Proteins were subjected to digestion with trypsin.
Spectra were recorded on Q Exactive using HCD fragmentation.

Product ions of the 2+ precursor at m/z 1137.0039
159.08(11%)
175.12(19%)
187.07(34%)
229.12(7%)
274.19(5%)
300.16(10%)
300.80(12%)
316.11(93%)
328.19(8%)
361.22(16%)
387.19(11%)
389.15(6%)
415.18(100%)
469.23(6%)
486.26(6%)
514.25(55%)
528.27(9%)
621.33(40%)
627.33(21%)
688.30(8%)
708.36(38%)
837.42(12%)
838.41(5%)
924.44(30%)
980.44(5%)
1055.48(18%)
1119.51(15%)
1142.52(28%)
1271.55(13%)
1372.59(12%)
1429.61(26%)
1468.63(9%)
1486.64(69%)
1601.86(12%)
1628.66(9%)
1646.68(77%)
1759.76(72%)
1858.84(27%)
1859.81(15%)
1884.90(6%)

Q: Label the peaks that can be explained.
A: y1 +R (175.12) | y2 +V (274.19) | y3 +S (361.22) | y5 +PY (621.33) | y6 +S (708.36) | y7 +Q[Deamidated] (837.42) | y8 +S (924.44) | y9 +M (1055.48) | y10 +S (1142.52) | y11 +E (1271.55) | y12 +T (1372.59) | y13 +G (1429.61) | y14 +G (1486.64) | y15 +C[Carbamidomethyl] (1646.68) | y16 +L (1759.76) | y17 +V (1858.84) | b2 +DA (187.07) | b3 +E (316.11) | b4 +V (415.18) | b5 +V (514.25) | b6 +L (627.33) | y14-H2O (1468.63) | y15-H2O (1628.66) | a2 (159.08) | a4 (387.19) | a5 (486.26) | int(EV) (229.12) | int(AEV) (300.16) | int(EVV) (328.19)

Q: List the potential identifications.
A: DAEVVLC[Carbamidomethyl]GGTESMSQ[Deamidated]SPYSVR
Confidence: firm, 99%

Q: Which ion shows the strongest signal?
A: m/z 415.18 is assigned as b4, that is, the first 4 residues (DAEV), charge 1+.

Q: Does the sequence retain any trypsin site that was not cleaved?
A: Count: 0.

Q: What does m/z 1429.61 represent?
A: Peak at m/z 1429.61, assigned y13: the last 13 residues (GTESMSQSPYSVR), charge 1+.